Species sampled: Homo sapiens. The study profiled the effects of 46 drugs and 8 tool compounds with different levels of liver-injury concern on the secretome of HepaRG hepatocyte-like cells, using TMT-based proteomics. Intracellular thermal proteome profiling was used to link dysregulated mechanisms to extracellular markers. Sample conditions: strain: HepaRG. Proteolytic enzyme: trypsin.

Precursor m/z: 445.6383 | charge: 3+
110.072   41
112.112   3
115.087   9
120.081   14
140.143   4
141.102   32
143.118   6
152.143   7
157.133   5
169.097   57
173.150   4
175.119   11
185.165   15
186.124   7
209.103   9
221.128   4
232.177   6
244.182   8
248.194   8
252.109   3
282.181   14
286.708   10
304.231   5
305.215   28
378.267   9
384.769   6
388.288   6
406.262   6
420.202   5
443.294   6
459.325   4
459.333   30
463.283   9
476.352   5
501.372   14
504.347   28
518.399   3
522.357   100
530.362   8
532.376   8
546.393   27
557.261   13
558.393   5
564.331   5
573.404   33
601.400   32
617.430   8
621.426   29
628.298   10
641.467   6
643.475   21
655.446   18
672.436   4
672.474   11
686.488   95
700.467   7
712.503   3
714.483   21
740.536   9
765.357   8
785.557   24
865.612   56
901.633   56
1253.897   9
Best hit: K(+304.21)PALVAK(+304.21)
Probability: 0.50
Not ruled out: anything else 0.50
Precursor neutral mass: 1333.893 Da
Labelled peaks:
| m/z | ion |
|---|---|
| 282.181 | internal-PAL |
| 305.215 | whole tag |
| 443.294 | y6-NH3++ |
| 504.347 | y2-H2O+ |
| 522.357 | y2+ |
| 530.362 | b2+ |
| 573.404 | a3+ |
| 601.400 | b3+ |
| 621.426 | y3+ |
| 686.488 | a4+ |
| 714.483 | b4+ |